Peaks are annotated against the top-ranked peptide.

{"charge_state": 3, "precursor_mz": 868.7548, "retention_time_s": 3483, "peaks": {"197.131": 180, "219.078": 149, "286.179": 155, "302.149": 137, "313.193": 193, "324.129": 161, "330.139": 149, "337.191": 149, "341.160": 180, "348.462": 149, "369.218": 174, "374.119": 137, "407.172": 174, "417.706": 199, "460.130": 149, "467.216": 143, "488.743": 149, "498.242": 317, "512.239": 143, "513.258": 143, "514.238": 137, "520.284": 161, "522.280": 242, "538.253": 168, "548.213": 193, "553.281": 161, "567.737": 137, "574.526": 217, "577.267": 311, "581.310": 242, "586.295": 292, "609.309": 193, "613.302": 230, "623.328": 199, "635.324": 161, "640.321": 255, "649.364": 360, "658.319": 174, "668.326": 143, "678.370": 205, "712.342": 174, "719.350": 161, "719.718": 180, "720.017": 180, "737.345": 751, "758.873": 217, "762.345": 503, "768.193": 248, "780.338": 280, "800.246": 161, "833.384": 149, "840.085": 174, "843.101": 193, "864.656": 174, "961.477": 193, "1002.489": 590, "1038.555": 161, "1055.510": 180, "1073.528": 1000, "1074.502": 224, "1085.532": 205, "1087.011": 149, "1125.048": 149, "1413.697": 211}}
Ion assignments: {"y3 +PVA": 286.179, "y10": 833.384, "b7": 737.345, "b10 +PPA": 1002.489, "b11 +A": 1073.528, "b15": 1413.697, "b11-H2O": 1055.510}
Possible sequences:
* DPQPIGEPPAAPSGVGSLTM[Oxidation]ASGGGAPVA, 0.60

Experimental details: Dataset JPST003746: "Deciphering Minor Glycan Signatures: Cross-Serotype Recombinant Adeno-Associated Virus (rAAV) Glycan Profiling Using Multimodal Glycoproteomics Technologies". rAAV preparations enriched with Urtica dioica lectin at protein level, optionally Asp-N digested and glycopeptides re-enriched with UDA; LC-MS/MS on timsTOF fleX for glycopeptide identification. Conditions of this sample: organism: adeno-associated virus (recombinant vector); strain: AAV serotype 9; material: purified recombinant AAV vector preparation. Digestion of the proteins employed Asp-N. Acquisition instrument: timsTOF fleX MALDI-2.